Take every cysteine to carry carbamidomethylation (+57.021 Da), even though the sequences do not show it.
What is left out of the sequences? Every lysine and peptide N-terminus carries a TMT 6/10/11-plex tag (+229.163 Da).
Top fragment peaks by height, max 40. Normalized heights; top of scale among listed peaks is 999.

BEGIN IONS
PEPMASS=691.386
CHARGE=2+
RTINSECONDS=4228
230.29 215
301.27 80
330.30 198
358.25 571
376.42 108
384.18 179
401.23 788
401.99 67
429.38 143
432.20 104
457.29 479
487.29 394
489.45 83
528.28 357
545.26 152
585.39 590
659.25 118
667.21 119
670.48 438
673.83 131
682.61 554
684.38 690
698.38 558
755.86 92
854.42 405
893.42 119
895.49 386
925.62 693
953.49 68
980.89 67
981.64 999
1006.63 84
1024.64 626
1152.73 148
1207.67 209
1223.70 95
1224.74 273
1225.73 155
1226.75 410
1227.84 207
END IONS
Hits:
- QVAGLPGEPER (0.99)
PTMs: only the fixed ones; Chemical formula: C57[13C]4H101N16[15N]O19; Calculated mass: 1380.7564 Da; Intensity explained: 67%; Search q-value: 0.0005; Source protein: Cleavage polyadenylation specificity factor (PAPYR_6886, A0ABQ8UEC4); Position in protein: 109-119; Stretches of unproven order: P6-E8, P9-E10
Ion assignments: 330.30 (a1), 358.25 (b1), 384.18 (y3-NH3), 401.23 (y3), 429.38 (a2), 457.29 (b2), 528.28 (b3), 585.39 (b4), 682.61 (parent-H2O²⁺), 684.38 (y6), 698.38 (b5), 854.42 (y8), 925.62 (y9), 953.49 (a8), 981.64 (b8), 1006.63 (y10-H2O), 1024.64 (y10), 1207.67 (b10)

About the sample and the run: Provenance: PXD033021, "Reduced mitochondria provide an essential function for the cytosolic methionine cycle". Source organism: Paratrimastix pyriformis. Conditions of this sample: material: cells; tmt channels: differential centrifugation subcellular fractions (LOPIT). Digested with trypsin. Instrument: Orbitrap Fusion; fragmentation: CID. Fragment masses are of low resolution, good to about 0.5 m/z.